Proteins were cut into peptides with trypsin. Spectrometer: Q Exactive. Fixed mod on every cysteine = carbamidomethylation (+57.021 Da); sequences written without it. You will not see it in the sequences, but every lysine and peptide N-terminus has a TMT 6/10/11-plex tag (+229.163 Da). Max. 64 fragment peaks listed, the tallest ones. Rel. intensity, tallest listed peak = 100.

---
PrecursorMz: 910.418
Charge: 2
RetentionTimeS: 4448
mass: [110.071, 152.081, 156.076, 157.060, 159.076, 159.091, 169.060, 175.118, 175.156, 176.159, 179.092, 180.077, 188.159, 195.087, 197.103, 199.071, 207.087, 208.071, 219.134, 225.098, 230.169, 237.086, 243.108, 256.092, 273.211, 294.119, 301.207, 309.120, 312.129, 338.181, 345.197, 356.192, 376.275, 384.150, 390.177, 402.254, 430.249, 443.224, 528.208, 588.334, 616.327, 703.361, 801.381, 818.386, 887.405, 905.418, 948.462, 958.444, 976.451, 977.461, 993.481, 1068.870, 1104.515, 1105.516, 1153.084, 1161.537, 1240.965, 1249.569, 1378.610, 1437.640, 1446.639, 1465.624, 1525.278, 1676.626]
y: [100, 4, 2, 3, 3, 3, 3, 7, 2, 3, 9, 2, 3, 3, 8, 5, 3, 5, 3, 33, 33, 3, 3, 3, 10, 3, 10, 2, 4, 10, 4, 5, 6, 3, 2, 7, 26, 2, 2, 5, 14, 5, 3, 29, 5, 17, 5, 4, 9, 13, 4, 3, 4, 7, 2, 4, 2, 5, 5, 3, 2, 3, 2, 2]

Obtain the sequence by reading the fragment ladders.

From precursor m/z 910.418 and charge 2+, the neutral mass comes to 1818.821 Da.

y ions: C-terminus first, starting mass water plus a proton (19.018):
y2 219.134: +200.116 = possibly L/I + S, or T + V
y3 356.192: +137.058 = H
y4 443.224: +87.032 = S
From the last y ion to the intact peptide (MH+): 1376.60 = a gap, left open

The b-ion series, read from the N-terminus, with a start of 1.007 (one proton):
b1 301.207: +300.200 = A with the terminal +229.16
b2 430.249: +129.042 = E
b3 616.327: +186.078 = W
b4 703.361: +87.034 = S
b5 818.386: +115.025 = D
b6 905.418: +87.032 = S
b7 976.451: +71.033 = A
b8 1104.515: +128.064 = Q
b9 1161.537: +57.022 = G

The complement of y 443.224 lies 216.07 from b 1161.537: possibly D + T, or E + S

Putting the steps together: AEWSDSAQG[216.07 Da]SH[200.116 Da]. This is not a full sequence.

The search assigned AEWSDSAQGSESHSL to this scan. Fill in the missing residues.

SE weighs 216.075, for the gap of 216.07.
SL weighs 200.116, for the gap of 200.116.
Calculated mass 1818.822 Da; observed 1818.821 Da.

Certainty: very strong
Fragment assignments: 219.134 y2, 356.192 y3, 443.224 y4, 301.207 b1, 430.249 b2, 616.327 b3, 703.361 b4, 818.386 b5, 905.418 b6, 976.451 b7, 1104.515 b8, 1161.537 b9, 338.181 y3-H2O, 887.405 b6-H2O, 958.444 b7-H2O, 1446.639 b12-H2O, 273.211 a1, 402.254 a2, 588.334 a3, 948.462 a7, 159.076 internal SA, 197.103 internal SH-CO, 207.087 internal SH-H2O, 225.098 internal SH, 294.119 internal SHS-H2O, 312.129 internal SHS, 110.071 imm H, 159.091 imm W, 230.169 cleaved tag